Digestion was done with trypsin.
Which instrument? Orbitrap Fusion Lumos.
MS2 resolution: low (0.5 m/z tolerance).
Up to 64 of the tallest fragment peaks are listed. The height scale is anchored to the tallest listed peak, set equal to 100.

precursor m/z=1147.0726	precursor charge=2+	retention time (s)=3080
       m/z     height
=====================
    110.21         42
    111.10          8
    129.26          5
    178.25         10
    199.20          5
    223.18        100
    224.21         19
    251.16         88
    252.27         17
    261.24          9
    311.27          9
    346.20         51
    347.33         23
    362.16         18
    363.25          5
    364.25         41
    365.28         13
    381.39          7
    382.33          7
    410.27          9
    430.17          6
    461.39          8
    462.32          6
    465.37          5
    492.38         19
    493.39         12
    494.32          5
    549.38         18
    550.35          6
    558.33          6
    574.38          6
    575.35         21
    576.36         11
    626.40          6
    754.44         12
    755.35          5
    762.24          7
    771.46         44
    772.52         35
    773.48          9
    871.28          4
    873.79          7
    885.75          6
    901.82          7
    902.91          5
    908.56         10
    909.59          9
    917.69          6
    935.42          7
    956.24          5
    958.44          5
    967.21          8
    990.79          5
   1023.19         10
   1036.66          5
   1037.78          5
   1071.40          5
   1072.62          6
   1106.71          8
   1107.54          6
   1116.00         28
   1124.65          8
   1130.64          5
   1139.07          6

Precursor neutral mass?
2292.131 Da [(m/z − 1.00728) × 2].

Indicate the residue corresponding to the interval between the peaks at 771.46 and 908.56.
The two peaks differ by 137.10; this matches histidine (H), residue mass 137.06.

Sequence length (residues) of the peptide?
21 residues.

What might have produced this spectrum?
HIIQGPM[Oxidation]YDVSGAHPVNVTNK - 0.99

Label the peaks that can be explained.
* 261.24 = y2 +NK
* 362.16 = y3 +T
* 461.39 = y4 +V
* 575.35 = y5 +N
* 771.46 = y7 +PV
* 908.56 = y8 +H
* 1036.66 = y10 +GA
* 251.16 = b2 +HI
* 364.25 = b3 +I
* 492.38 = b4 +Q
* 549.38 = b5 +G
* 1071.40 = b9
* 558.33 = y5-NH3
* 754.44 = y7-NH3
* 346.20 = b3-H2O
* 223.18 = a2
* 363.25 = y3 13C
* 365.28 = b3 13C
* 550.35 = b5 13C
* 755.35 = y7-NH3 13C

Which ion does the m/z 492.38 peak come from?
Ion: b4. m/z: 492.38. Corresponds to the first 4 residues (HIIQ), charge 1+.